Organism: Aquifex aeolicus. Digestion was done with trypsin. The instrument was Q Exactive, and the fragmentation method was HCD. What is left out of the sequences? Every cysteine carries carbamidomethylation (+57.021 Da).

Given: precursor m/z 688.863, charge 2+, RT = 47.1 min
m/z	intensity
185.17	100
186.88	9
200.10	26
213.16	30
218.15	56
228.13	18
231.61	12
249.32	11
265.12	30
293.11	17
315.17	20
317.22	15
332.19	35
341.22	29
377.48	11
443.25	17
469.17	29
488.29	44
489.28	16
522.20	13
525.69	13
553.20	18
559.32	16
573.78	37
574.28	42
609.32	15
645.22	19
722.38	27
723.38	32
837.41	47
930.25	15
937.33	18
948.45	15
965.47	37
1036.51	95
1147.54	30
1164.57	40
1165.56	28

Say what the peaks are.
218.15  y2 +AK
317.22  y3 +V
609.32  y5 +YE
723.38  y6 +N
837.41  y7 +N
965.47  y8 +Q
1036.51  y9 +A
1164.57  y10 +Q
213.16  b2 +LV
341.22  b3 +Q
948.45  y8-17
1147.54  y10-17
573.78  y10-18^2
574.28  y10-17^2
185.17  a2
200.10  internal-QA
228.13  internal-VQ
265.12  internal-YE-28
293.11  internal-YE

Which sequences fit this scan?
LVQAQNNYEVAK
Probability correct: 0.99
Other candidates: none

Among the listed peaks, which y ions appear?
y2, y3, y5, y6, y7, y8, y9 and y10.

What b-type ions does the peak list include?
b2 and b3.